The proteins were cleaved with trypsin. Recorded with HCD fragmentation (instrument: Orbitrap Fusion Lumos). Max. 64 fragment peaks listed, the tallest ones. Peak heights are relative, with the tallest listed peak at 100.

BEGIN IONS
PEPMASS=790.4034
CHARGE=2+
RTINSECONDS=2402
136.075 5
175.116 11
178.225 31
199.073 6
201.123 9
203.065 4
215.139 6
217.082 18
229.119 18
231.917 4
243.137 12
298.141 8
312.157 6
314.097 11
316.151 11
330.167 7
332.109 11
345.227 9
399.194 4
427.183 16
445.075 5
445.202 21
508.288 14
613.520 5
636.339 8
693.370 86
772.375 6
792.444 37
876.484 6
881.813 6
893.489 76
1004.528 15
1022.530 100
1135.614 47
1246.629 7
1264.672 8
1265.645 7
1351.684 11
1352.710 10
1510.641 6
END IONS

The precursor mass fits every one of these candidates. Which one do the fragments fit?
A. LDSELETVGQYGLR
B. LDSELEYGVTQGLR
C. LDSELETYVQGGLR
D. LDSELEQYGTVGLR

A (LDSELETVGQYGLR). Per candidate, the matched b and y ions number 13 for A, 9 for B, 10 for C and 9 for D.

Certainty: 0.99
Matched peaks: {"136.08": "imm Y", "175.12": "y1", "199.07": "internal-SE-H2O", "201.12": "a2", "215.14": "internal-EL-CO", "217.08": "internal-SE", "229.12": "b2", "243.14": "internal-EL", "298.14": "b3-H2O", "312.16": "internal-SEL-H2O", "314.10": "internal-DSE-H2O", "316.15": "b3", "330.17": "internal-SEL", "332.11": "internal-DSE", "345.23": "y3", "427.18": "b4-H2O", "508.29": "y4", "636.34": "y5", "693.37": "y6", "792.44": "y7", "893.49": "y8", "1004.53": "y9-H2O", "1022.53": "y9", "1135.61": "y10", "1246.63": "y11-H2O", "1264.67": "y11", "1351.68": "y12"}